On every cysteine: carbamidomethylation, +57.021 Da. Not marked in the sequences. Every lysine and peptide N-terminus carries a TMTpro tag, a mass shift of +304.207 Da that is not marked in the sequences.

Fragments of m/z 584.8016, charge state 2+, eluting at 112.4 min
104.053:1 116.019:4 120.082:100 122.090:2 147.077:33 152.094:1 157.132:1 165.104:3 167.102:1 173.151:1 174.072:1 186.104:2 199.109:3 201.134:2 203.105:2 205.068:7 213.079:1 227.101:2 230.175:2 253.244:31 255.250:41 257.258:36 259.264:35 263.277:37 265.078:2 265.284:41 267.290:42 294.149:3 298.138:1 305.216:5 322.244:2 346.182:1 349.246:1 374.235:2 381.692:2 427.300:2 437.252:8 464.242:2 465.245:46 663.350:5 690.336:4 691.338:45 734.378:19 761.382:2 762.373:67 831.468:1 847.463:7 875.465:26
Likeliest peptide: CPEALFQ
Est. probability: 0.45
Also possible: CPEAIFQ (prob. 0.45)
The I/L forms fit the peaks equally well.
Matched peaks, taking the likeliest candidate:
mz,ion
120.082,immonium F
762.373,b4
465.245,b1
691.338,b3
147.077,y1
875.465,b5
437.252,a1
847.463,a5
663.350,a3
305.216,whole tag
294.149,y2
199.109,int(PE-CO)
227.101,int(PE)
298.138,int(PEA)

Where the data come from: Origin (species): Cricetulus griseus. Sample conditions: run type: fraction series; strain: CHO-K1 GS; material: cells; extract: tryptic peptides, high pH reversed-phase fraction; fraction: fraction 2. enzyme=trypsin. MS used: timsTOF Pro.